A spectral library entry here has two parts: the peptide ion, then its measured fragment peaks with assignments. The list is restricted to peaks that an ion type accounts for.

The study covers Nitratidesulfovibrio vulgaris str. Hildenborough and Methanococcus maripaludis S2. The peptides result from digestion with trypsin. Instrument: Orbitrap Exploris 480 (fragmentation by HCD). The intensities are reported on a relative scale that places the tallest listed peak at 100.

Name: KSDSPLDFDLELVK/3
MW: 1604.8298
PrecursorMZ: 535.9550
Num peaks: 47
102.056 3 Imm-E
120.081 100 Imm-F
129.103 13 y1-H2O
130.087 10 y1-NH3
147.113 21 y1
183.150 5 internal PL-CO
201.124 7 internal LD-CO
211.143 3 internal PL
215.141 3 internal LE-CO
229.119 6 internal LD
235.108 25 internal DF-CO
243.135 12 internal LE
246.182 15 y2
258.128 9 b5^2
263.104 15 internal DF
326.172 13 internal PLD
331.163 6 b3
356.219 8 internal LEL
358.160 16 internal DLE
359.266 21 y3
378.132 11 internal DFD
400.184 33 b4-H2O
413.204 4 internal DSPL
418.195 64 b4
432.249 9 y7^2
470.295 5 y4-H2O
471.246 11 internal DLEL
488.309 27 y4
491.216 3 internal LDFD
497.236 13 b5-H2O
505.233 7 internal FDLE
515.248 70 b5
600.339 7 a6
601.394 52 y5
610.317 8 b6-H2O
628.332 33 b6
716.421 80 y6
725.350 6 b7-H2O
743.360 78 b7
863.491 38 y7
890.426 4 b8
960.509 5 y8-H2O
961.486 3 y8-NH3
978.520 50 y8
987.437 4 b9-H2O
1005.457 12 b9
1247.575 5 b11
Confidence: firm

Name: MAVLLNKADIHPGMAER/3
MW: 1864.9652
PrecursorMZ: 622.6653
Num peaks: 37
104.053 9 Imm-M
110.072 28 Imm-H
159.077 4 internal AD-CO
175.091 15 a2
175.120 9 y1
185.166 15 internal VL-CO
187.072 7 internal AD
203.086 31 b2
213.161 8 internal VL
228.135 6 internal LN
243.146 4 internal NK
251.152 8 internal IH
302.155 25 b3
330.662 16 y6^2
399.189 5 y7^2
415.241 6 b4
455.734 7 y8^2
522.280 6 y14^3
526.302 5 b10-H2O^2
548.767 7 y10^2
555.308 5 y15^3
563.263 11 y5
578.985 5 y16^3
612.815 10 y11^2
613.319 14 y11^2 13C
660.317 100 y6
669.836 21 y12^2
726.379 24 y13^2
782.921 18 y14^2
797.377 16 y7
832.457 10 y15^2
867.978 6 y16^2
910.460 9 y8
956.528 13 b9
1025.487 11 y9
1069.611 9 b10
1096.526 14 y10
Confidence: firm